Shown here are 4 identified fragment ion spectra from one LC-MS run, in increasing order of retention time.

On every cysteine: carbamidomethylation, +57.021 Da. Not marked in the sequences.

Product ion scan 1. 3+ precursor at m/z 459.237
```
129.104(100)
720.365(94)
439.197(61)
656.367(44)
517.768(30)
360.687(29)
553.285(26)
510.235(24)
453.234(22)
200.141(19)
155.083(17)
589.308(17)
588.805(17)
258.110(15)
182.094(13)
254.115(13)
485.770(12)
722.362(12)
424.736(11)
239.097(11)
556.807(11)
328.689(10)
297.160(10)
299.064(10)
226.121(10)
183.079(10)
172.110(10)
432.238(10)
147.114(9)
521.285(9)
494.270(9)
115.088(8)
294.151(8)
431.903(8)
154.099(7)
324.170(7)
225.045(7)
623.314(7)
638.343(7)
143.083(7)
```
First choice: QAAADAKPESLM(+15.99)K 99%
Ion assignments: 147.114: y1, 294.151: y2, 494.270: y4, 623.314: y5, 720.365: y6, 360.687: y6++, 424.736: y7++, 517.768: y9++, 553.285: y10++, 588.805: y11++, 129.104: y1-H2O, 656.367: y6-CH4SO, 328.689: y6-CH4SO++, 485.770: y9-CH4SO++, 521.285: y10-CH4SO++, 556.807: y11-CH4SO++, 182.094: b2-H2O, 183.079: b2-NH3, 254.115: b3-NH3, 324.170: b4-H2O, 439.197: b5-H2O, 510.235: b6-H2O, 172.110: a2, 453.234: precursor-H2O+++, 115.088: int AA-CO, 143.083: int AA, 200.141: int AK, 258.110: int AAD, 589.308: y11++ iso1

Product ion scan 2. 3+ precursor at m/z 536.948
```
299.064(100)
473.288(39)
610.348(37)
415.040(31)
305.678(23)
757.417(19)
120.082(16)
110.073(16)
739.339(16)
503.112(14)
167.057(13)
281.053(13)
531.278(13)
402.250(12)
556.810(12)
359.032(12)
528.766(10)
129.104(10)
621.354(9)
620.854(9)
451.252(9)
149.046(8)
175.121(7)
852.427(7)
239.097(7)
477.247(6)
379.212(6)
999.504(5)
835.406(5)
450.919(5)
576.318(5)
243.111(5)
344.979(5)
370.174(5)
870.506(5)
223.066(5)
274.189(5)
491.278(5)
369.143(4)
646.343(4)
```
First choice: (-17.03)-QEQKNQLFHAVQR 99%
Ion assignments: 175.121: y1, 402.250: y3, 473.288: y4, 610.348: y5, 305.678: y5++, 757.417: y6, 379.212: y6++, 870.506: y7, 556.810: y9++, 620.854: y10++, 369.143: b3, 739.339: b6, 370.174: b6++, 852.427: b7, 999.504: b8, 491.278: y8-NH3++, 835.406: b7-NH3, 531.278: precursor-NH3+++, 243.111: int NQ, 110.073: imm(H), 120.082: imm(F), 621.354: y10++ iso1

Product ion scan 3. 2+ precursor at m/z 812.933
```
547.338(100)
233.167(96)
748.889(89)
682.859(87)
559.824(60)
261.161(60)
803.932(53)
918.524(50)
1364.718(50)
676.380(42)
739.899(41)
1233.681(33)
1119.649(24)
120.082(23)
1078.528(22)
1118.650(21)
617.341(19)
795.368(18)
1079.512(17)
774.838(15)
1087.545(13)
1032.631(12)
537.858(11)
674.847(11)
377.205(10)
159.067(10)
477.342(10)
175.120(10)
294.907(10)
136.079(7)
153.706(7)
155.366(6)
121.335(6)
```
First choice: FIMDSLNKEPFRK 99%
Ion assignments: 547.338: y4, 676.380: y5, 918.524: y7, 1118.650: y9, 559.824: y9++, 1233.681: y10, 617.341: y10++, 1364.718: y11, 682.859: y11++, 261.161: b2, 1078.528: b9, 233.167: a2, 803.932: precursor-H2O++, 120.082: imm(F), 1119.649: y9 iso1

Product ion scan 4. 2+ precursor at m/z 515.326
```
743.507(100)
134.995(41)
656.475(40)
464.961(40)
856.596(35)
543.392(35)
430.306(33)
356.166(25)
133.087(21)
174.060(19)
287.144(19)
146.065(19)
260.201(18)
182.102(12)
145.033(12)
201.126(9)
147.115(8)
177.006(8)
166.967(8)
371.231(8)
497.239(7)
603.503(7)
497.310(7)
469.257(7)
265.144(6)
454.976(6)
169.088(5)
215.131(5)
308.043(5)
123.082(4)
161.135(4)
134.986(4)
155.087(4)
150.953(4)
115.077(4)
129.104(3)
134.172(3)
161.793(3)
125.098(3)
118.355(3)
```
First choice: (+42.01)-MLSLLGILK 99%
Ion assignments: 147.115: y1, 260.201: y2, 430.306: y4, 543.392: y5, 656.475: y6, 743.507: y7, 856.596: y8, 174.060: b1, 287.144: b2, 129.104: y1-H2O, 356.166: b3-H2O, 469.257: b4-H2O, 146.065: a1, 201.126: int LS, 371.231: int SLLG

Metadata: The material is from Homo sapiens. The peptides result from digestion with trypsin. Fragmentation method: HCD.